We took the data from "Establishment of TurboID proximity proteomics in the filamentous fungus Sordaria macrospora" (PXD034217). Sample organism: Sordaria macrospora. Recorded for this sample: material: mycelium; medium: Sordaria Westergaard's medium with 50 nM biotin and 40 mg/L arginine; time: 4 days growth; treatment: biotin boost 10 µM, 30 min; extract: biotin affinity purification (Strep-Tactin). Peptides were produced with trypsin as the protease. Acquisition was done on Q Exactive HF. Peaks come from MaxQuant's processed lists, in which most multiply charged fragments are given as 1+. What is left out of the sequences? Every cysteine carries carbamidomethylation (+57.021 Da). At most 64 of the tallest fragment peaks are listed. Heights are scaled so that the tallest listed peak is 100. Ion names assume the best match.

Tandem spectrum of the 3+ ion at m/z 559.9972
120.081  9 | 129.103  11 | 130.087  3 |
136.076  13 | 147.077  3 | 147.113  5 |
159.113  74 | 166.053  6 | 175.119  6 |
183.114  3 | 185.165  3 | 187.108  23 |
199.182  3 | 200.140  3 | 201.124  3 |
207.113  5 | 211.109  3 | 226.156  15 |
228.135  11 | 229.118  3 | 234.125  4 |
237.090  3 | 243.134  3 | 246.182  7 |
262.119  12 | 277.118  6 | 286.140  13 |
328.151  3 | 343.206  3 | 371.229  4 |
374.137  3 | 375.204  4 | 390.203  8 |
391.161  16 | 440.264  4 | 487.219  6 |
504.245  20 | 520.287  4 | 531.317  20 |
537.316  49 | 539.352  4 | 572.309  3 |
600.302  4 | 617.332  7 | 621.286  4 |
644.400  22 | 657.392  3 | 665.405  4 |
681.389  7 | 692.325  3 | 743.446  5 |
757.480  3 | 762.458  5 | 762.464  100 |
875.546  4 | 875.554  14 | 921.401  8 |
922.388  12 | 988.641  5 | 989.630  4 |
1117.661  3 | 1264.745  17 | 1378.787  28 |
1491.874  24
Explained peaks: y1 (175.119) | y3 (343.206) | y4 (440.264) | y5 (537.316) | y6 (665.405) | y7 (762.464) | y8 (875.546) | y9 (988.641) | y10 (1117.661) | y11 (1264.745) | y12 (1378.787) | y13 (1491.874) | b2 (187.108) | y5-NH3 (520.287) | y12-NH3++ (681.389) | a2 (159.113) | internal-IN-CO (200.140) | internal-PK (226.156) | internal-IN (228.135) | internal-NF-CO (234.125) | internal-EL (243.134) | internal-NF (262.119) | internal-FE (277.118) | internal-INF (375.204) | internal-FEL (390.203) | internal-NFE (391.161) | internal-INFE (504.245) | imm F (120.081)
Sequence: SVINFELLPKPPPAR
Estimated confidence: 0.90
Modifications: none
Elemental formula: C79H128N20O20
Calculated monoisotopic mass: 1676.9614 Da
Backbone bonds with an ion: 12 of 14
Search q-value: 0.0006
From protein: Glutamate synthase [NADH] (SMACR_02431, A0A8S8ZNE8)
Location: 1921-1935
Residues the ladder does not order: S1-V2, P13-A14